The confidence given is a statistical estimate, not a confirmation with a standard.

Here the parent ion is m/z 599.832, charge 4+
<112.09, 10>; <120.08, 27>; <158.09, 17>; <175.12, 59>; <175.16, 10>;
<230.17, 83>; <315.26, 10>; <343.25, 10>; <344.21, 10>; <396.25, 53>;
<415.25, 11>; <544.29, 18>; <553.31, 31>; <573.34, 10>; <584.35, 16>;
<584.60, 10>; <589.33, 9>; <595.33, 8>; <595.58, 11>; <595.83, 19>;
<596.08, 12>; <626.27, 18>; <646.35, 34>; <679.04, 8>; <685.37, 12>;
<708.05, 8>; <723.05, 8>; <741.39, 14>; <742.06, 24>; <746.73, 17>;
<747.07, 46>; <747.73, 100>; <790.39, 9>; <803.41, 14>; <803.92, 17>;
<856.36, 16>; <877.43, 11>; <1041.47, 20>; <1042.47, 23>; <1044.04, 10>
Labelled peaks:
  175.12 y1 +R
  396.25 y5²⁺
  553.31 y8²⁺ +QAD
  344.21 b1 +[+229.1629]-N
  415.25 b2 +A
  544.29 b3 +E
  646.35 b7²⁺
  803.41 b10²⁺ +QAD
  158.09 y1-NH3
  595.33 prec-H2O⁴⁺
  595.58 prec-NH3⁴⁺
  112.09 R-NH3 immonium
  120.08 F immonium
  230.17 intact tag
  595.83 prec-NH3⁴⁺ 13C
  596.08 prec-NH3⁴⁺ 13C2
  803.92 b10²⁺ 13C
Sequence: [+229.1629]-NAEQFK[+229.1629]DQADK[+229.1629]ASTR
Estimated probability: 0.90
Runners-up: none close
PTMs: a TMT 6/10/11-plex tag on the N-terminus, a TMT 6/10/11-plex tag on K6 and a TMT 6/10/11-plex tag on K11; Formula: C94[13C]12H173N26[15N]3O33; Calculated monoisotopic mass: 2395.3064 Da; Intensity explained: 51%; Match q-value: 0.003; Species: Mus musculus; Observed mass: 2395.299 Da

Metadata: Organism(s): Mus musculus. Experimental condition: material: CD4+ T cell blasts; extract: streptavidin affinity purification; mixed: p110δ-AviTag vs control pull-down, unstimulated vs TCR-stimulated. The digest was prepared with trypsin. Fragmentation: HCD; instrument: Q Exactive Plus.